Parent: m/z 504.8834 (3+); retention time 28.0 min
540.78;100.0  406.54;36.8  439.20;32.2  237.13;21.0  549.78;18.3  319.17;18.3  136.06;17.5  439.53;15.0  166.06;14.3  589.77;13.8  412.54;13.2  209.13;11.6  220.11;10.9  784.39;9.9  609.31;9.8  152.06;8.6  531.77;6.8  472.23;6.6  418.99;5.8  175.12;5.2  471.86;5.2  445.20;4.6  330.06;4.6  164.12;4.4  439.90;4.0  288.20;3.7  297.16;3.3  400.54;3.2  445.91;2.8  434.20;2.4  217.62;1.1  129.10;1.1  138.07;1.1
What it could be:
1. VHAS[Phospho]RPAS[Phospho]LDSGR: 90%
Modified residues: phosphorylation on S4 and phosphorylation on S8
Molecular formula: C55H95N21O25P2
Cleavages seen: 5 of 12
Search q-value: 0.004
Protein: Girdin (CCDC88A, Q3V6T2)
Position in protein: 1580-1592
Measured neutral mass: 1511.628 Da
Order not shown by the fragments: A3-L9, S11-G12
Peaks accounted for:
- 175.12: y1+
- 319.17: y3+
- 434.20: y4+
- 471.86: y12+++
- 237.13: b2+
- 784.39: y8-H3PO4+
- 589.77: y11-H3PO4++
- 472.23: p-H3PO4+++

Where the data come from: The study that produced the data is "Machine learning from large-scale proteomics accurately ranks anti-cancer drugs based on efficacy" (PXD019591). The sample was obtained from Homo sapiens. Sample details: material: cancer cell line. Proteolysis: trypsin. The data come from Q Exactive Plus.